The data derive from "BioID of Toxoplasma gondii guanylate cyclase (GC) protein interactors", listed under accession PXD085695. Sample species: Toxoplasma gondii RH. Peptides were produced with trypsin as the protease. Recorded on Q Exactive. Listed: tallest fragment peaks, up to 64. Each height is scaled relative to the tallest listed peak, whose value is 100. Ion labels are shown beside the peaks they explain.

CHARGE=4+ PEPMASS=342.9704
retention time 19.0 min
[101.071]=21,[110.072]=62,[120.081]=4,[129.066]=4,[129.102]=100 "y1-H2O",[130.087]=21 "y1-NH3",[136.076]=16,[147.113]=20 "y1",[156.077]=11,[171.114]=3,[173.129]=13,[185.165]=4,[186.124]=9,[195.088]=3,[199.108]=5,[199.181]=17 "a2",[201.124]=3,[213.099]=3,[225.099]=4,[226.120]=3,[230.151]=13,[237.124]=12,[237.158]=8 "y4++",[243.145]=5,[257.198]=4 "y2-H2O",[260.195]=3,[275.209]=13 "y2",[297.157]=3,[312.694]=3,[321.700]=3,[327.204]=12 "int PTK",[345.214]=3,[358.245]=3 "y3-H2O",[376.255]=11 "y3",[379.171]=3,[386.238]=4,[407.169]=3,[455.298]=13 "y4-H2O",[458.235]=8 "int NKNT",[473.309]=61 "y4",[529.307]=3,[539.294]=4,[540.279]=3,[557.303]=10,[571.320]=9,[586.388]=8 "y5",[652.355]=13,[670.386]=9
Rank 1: IINKNTVIPTKK (confidence 90%)
Modified residues: none; Mass error: +1.8 ppm; Intensity explained: 52%; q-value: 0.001; Source protein: Chaperonin protein BiP (BN1205_095730, A0A0F7V8D8); Protein positions: 443-454